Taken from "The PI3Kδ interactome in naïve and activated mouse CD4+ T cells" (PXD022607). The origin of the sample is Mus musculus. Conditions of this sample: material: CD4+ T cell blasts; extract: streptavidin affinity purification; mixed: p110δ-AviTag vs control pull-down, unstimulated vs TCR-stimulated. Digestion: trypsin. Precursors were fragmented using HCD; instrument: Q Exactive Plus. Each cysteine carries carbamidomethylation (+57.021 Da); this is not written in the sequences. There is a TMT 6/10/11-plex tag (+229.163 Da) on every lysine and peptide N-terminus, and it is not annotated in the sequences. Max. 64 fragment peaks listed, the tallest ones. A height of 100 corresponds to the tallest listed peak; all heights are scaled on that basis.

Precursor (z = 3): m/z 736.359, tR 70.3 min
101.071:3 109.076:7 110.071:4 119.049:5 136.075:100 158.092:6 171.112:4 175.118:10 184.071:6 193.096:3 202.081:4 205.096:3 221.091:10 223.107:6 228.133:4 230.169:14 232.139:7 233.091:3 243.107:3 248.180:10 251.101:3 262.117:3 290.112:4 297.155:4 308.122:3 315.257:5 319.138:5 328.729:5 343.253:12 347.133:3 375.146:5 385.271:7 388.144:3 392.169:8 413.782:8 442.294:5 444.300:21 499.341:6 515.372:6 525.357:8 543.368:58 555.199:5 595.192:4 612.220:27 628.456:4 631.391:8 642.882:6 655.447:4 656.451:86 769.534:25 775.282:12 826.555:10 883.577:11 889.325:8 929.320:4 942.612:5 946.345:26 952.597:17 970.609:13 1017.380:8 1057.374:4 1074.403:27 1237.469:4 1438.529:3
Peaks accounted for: 175.118 (y(1)); 232.139 (y(2)); 392.169 (y(3)); 555.199 (y(4)); 612.220 (y(5)); 775.282 (y(6)); 388.144 (y(6)(2+)); 889.325 (y(7)); 946.345 (y(8)); 1017.380 (y(9)); 1074.403 (y(10)); 1237.469 (y(11)); 1438.529 (y(14)); 343.253 (b(1)); 444.300 (b(2)); 543.368 (b(3)); 656.451 (b(4)); 769.534 (b(5)); 826.555 (b(6)); 883.577 (b(7)); 970.609 (b(8)); 158.092 (y(1)-17); 375.146 (y(3)-17); 595.192 (y(5)-17); 929.320 (y(8)-17); 1057.374 (y(10)-17); 525.357 (b(3)-18); 952.597 (b(8)-18); 315.257 (a(1)); 515.372 (a(3)); 628.456 (a(4)); 942.612 (a(8)); 171.112 (IG internal); 184.071 (GGS-18 internal); 193.096 (YG-28 internal); 202.081 (GGS internal); 221.091 (YG internal); 223.107 (SY-28 internal); 228.133 (IGG internal); 233.091 (SY-18 internal); 243.107 (AGN internal); 251.101 (SY internal); 290.112 (GSY-18 internal); 308.122 (GSY internal); 136.075 (imm(Y)); 230.169 (tag ion)
Match: ITVIIGGSYGAGNYGM[+31.9898]CGR, 0.90
Modifications: dioxidation on M16
Elemental formula: C91[13C]4H152N25[15N]O30S2
Theoretical neutral mass: 2206.0714 Da
Cleavages seen: 18 of 18
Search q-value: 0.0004
Protein: Methylcrotonoyl-CoA carboxylase beta chain, mitochondrial (Mccc2, Q3ULD5)
Observed mass: 2206.055 Da
Order not fixed by the main ion series: none